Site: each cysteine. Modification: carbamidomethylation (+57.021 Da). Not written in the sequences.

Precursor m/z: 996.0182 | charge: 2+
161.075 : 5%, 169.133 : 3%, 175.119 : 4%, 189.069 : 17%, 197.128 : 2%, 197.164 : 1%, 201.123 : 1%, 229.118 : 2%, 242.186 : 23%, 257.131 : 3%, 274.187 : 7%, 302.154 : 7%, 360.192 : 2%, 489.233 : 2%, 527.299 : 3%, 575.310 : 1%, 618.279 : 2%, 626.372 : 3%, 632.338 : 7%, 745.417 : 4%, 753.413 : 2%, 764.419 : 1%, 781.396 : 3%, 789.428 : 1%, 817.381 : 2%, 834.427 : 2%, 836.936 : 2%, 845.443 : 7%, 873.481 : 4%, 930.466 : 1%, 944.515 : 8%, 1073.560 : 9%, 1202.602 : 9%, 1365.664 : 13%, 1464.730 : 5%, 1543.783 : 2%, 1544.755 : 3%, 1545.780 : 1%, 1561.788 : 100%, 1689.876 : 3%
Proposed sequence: GMLKPVYEEAQLGTAEVR
Chance of being right: 99%
Modifications: none
Chemical formula: C87H143N23O28S
Calculated mass: 1990.0194 Da
Precursor error: +1.2 ppm
Bond coverage: 14 of 17
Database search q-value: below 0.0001
Protein's organism: Frankia alni
Residues the ladder does not order: G1-M2, T14-E16
Labelled peaks:
| m/z | ion |
|---|---|
| 175.119 | y1 |
| 274.187 | y2 |
| 575.310 | y5 |
| 632.338 | y6 |
| 745.417 | y7 |
| 873.481 | y8 |
| 944.515 | y9 |
| 1073.560 | y10 |
| 1202.602 | y11 |
| 1365.664 | y12 |
| 1464.730 | y13 |
| 1561.788 | y14 |
| 781.396 | y14²⁺ |
| 1689.876 | y15 |
| 845.443 | y15²⁺ |
| 189.069 | b2 |
| 302.154 | b3 |
| 527.299 | b5 |
| 626.372 | b6 |
| 789.428 | b7 |
| 1543.783 | y14-H2O |
| 1544.755 | y14-NH3 |
| 836.936 | y15-NH3²⁺ |
| 161.075 | a2 |
| 169.133 | internal-PV-CO |
| 197.128 | internal-PV |
| 201.123 | internal-EV-CO |
| 229.118 | internal-EV |
| 242.186 | internal-LK |
| 360.192 | internal-PVY |
| 489.233 | internal-PVYE |
| 618.279 | internal-PVYEE |

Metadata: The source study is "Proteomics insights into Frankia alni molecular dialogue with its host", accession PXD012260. Source organism: Frankia alni ACN14a. Digestion: trypsin. The instrument in this experiment was Q Exactive.